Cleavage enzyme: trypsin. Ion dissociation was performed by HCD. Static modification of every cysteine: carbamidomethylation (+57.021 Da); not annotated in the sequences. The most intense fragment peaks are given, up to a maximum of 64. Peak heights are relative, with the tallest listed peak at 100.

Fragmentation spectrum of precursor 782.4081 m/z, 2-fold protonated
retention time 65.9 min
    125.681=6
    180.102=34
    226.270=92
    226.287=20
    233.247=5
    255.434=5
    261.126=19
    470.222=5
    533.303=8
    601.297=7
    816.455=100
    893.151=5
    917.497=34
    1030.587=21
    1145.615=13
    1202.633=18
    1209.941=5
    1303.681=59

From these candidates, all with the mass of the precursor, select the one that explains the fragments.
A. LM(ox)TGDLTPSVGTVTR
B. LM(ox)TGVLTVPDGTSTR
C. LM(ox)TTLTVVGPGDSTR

A fits best.

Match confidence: 0.99
Peaks accounted for: 261.126 = b2; 470.222 = b5-CH4SO; 533.303 = y5; 816.455 = y8; 917.497 = y9; 1030.587 = y10; 1145.615 = y11; 1202.633 = y12; 1303.681 = y13